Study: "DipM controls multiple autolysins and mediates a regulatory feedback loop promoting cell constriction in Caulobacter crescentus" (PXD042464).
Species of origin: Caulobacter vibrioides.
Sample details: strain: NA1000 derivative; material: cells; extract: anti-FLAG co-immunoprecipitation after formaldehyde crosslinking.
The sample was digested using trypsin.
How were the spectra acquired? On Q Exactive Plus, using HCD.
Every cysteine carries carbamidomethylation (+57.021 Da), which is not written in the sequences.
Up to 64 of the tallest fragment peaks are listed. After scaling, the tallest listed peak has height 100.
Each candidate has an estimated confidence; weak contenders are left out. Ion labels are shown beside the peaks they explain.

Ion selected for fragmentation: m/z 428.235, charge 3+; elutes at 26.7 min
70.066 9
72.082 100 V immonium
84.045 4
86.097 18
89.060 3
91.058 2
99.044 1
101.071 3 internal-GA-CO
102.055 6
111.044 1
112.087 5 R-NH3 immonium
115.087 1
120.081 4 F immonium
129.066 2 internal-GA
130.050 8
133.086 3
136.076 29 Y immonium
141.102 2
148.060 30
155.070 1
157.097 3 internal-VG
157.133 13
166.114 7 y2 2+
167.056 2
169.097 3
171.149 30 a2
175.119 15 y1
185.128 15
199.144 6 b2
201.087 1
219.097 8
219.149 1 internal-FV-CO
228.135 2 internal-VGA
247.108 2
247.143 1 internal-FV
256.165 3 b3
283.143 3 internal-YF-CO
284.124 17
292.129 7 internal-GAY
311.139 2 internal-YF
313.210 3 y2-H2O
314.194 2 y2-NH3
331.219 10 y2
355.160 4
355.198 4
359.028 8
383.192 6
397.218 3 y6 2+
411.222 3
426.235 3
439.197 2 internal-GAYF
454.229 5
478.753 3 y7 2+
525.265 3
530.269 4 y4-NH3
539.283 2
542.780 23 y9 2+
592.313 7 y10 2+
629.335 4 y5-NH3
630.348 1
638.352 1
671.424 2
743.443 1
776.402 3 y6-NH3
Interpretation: VVGAYFVTDRR (near certain, 99%)
Chemical formula: C58H91N17O16; Monoisotopic mass: 1281.6830 Da; Species: Caulobacter vibrioides; Observed mass: 1281.683 Da; Order not shown by the fragments: F6-D9